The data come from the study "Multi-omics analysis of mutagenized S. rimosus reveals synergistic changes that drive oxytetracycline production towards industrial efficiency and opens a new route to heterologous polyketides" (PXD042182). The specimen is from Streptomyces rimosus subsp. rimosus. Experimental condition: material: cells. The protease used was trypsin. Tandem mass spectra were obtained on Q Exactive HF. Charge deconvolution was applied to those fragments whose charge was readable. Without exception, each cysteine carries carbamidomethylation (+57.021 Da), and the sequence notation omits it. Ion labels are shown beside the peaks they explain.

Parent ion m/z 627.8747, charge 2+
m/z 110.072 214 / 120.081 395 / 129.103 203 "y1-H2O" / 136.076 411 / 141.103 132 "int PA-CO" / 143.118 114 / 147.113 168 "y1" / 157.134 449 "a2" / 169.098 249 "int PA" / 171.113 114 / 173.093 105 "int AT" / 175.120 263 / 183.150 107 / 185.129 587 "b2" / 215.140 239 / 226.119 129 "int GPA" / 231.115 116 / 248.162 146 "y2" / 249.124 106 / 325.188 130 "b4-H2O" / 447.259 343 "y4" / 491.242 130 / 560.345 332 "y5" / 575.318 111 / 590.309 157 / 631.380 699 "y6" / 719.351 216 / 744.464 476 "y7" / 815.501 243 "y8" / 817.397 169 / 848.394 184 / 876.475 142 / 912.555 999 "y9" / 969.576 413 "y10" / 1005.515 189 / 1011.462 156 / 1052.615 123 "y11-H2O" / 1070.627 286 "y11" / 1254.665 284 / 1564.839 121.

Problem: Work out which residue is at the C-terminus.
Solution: Lysine, i.e. K.

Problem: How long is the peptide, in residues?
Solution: Residues: 13.

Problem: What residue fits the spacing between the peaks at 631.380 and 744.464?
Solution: Difference 113.084, in line with leucine or isoleucine (L/I) (residue mass 113.084).

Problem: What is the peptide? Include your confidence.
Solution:
- LATGPALALAQTK (99%)